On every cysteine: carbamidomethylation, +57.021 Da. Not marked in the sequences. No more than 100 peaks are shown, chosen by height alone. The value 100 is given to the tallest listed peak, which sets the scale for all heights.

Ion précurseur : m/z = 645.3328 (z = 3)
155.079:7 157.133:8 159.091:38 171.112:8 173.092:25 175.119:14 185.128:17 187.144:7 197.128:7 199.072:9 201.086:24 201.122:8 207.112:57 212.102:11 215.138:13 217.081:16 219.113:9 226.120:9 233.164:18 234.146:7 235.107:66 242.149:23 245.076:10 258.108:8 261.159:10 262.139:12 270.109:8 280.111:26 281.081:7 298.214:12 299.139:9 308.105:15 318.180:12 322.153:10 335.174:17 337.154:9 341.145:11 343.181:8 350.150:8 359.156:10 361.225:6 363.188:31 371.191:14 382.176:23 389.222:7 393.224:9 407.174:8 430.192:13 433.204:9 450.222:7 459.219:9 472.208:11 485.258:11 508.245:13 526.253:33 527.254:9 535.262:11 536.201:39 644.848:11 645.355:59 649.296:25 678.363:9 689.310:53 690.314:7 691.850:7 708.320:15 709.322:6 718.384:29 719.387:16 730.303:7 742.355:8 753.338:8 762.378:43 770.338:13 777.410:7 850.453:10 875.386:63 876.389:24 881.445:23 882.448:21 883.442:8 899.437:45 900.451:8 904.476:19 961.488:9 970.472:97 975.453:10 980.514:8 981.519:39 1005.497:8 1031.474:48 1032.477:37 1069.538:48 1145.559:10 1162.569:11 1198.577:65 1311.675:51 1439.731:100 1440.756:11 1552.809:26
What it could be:
* YAFLGALEVAHLNAEGMK	0.99
Chemical formula: C88H136N22O25S | Precursor mass error: -0.1 ppm | Bond coverage: 13 of 17 | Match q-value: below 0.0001 | From protein: 3-hydroxyacyl-CoA dehydrogenase NAD binding domain-containing protein (g.22256, A0A1B6EMD7) | Observed mass: 1932.977 Da
Interpreted peaks: 1439.731 y14, 970.472 y9, 235.107 b2, 1198.577 y11, 207.112 a2, 1311.675 y12, 1069.538 y10, 899.437 y8, 762.378 y7, 718.384 b7-H2O, 1552.809 y15, 649.296 y6, 382.176 b3, 242.149 internal-LGA, 233.164 internal-FL-CO, 185.128 internal-AL, 335.174 y3, 719.387 b7-H2O+i, 371.191 internal-GALE, 318.180 internal-FLG, 535.262 y5, 850.453 y16^2, 261.159 internal-FL, 219.113 internal-AF, 258.108 internal-AEG, 171.112 internal-LG, 157.133 internal-AL-CO, 691.850 y13^2, 450.222 y8^2
Probable second peptide in the scan: AESAAEGATLGVWYYTDK, 3+, precursor 644.64. Ions: 201.086 b2, 262.139 y2, 359.156 b4, 363.188 y3, 430.192 b5, 526.253 y4, 689.310 y5, 875.386 y6, 1031.474 y8

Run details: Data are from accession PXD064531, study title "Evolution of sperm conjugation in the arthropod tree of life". Sample conditions: organism: Cuerna striata; material: spermatostyles (pooled from several males); extract: SDS-PAGE gel slice, in-gel tryptic digest; fraction: gel slice 3. Enzyme used for proteolysis: trypsin. Instrument for these spectra: Orbitrap Fusion Lumos.